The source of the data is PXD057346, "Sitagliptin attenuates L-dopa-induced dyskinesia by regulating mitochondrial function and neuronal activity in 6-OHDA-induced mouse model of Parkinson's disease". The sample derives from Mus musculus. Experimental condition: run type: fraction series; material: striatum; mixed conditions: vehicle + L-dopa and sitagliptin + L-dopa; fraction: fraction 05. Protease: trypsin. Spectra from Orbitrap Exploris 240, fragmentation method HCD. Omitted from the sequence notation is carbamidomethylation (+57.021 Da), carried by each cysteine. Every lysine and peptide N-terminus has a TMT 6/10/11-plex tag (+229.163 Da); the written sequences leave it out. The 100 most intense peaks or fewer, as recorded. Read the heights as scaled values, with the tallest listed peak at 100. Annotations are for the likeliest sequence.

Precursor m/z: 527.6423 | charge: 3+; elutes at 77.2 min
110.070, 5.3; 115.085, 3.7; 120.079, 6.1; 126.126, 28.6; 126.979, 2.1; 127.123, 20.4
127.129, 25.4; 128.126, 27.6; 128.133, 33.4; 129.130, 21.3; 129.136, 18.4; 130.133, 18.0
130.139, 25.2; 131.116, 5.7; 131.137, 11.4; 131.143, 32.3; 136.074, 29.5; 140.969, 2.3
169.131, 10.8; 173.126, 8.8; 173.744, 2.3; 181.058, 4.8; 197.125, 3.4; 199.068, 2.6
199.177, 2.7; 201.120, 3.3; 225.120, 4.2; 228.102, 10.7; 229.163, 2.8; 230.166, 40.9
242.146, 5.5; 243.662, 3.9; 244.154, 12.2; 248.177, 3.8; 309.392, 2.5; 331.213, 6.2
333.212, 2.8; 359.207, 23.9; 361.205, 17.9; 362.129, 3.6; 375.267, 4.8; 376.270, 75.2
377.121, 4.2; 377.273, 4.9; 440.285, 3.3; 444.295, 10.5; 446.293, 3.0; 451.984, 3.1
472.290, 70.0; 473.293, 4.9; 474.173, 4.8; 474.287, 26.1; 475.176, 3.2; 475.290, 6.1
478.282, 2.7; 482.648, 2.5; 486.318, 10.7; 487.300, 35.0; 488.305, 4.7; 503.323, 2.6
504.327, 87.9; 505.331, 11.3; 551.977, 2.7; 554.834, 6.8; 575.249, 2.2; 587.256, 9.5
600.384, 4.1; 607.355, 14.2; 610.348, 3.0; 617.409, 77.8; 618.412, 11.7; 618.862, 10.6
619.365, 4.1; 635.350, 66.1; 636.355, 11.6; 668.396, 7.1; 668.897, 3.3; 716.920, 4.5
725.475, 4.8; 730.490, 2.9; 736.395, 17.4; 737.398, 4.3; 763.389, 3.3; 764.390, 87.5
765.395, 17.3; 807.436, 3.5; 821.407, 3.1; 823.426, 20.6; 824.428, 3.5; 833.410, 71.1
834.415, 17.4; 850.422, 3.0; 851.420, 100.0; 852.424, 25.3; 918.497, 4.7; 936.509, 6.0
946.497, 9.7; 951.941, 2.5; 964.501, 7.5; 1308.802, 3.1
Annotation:
b5	851.42
y2	504.33
b4	764.39
y3	617.41
y1	376.27
b5-H2O	833.41
b2	472.29
b3	635.35
cleaved tag	230.17
y2-NH3	487.30
tag reporter	128.13
tag reporter	131.14
Imm-Y	136.07
tag reporter	126.13
tag reporter	128.13
tag reporter	127.13
b5 isotope	852.42
tag reporter	130.14
b1	359.21
tag reporter	129.13
a5	823.43
tag reporter	127.12
tag reporter	129.14
tag reporter	130.13
a4	736.40
b5-H2O isotope	834.42
b4 isotope	765.40
a3	607.36
y2-NH3^2+	244.15
y3 isotope	618.41
b3 isotope	636.36
tag reporter	131.14
y2 isotope	505.33
y2-H2O	486.32
a2	444.30
b6-H2O	946.50
internal SI-CO	173.13
b6	964.50
a1	331.21
a6	936.51
internal LQ	242.15
y1 isotope	377.27
b2 isotope	473.29
y2-NH3 isotope	488.31
a4 isotope	737.40
y3-NH3	600.38
a5 isotope	824.43
internal SI	201.12
y4	730.49
Call: ELYESILQK - 99%
Mods: only the fixed ones
Elemental formula: C67[13C]8H123N13[15N]2O21
Error: -11.1 ppm
Bonds covered: 8 of 8
Species: Mus musculus
Precursor neutral mass: 1579.905 Da
Order taken from the database: none